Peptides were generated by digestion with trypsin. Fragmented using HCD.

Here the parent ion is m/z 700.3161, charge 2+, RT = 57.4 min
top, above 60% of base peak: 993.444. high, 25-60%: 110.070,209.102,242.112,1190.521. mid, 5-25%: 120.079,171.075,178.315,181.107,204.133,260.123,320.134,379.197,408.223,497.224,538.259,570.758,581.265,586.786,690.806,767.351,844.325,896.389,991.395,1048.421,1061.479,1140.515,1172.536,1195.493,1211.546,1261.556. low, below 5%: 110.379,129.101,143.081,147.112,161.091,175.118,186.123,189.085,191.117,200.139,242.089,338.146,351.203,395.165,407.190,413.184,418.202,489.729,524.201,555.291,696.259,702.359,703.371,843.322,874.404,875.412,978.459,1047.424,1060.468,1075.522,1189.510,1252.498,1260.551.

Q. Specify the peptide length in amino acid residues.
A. Number of residues: 11.

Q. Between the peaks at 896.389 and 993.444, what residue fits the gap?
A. Measured gap 97.055 versus residue mass 97.053: a match to proline (P).

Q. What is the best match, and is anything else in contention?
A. STAFPEWYQDR [very strong]

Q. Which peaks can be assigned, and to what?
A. y7 (993.444) | b3-H2O (242.112) | y7^2 (497.224) | immonium F (120.079) | b2-H2O (171.075) | b3 (260.123) | y8 (1140.515) | y5 (767.351) | y9 (1211.546) | y8^2 (570.758) | y6 (896.389) | a4 (379.197) | y4 (581.265) | y1 (175.118) | b4 (407.190) | b2 (189.085) | PEW internal (413.184) | a2 (161.091) | y3 (418.202)
Further peaks fit a co-eluting peptide: HAEGEGDFFGFGK [z=2] - y1 (147.112) | y2 (204.133) | b2 (209.102) | b3 (338.146) | y3 (351.203) | b4 (395.165) | y4 (408.223) | y5 (555.291) | b7 (696.259) | y6 (702.359) | b8 (843.322) | y8 (874.404) | y10 (1060.468) | y11 (1189.510) | y12 (1260.551)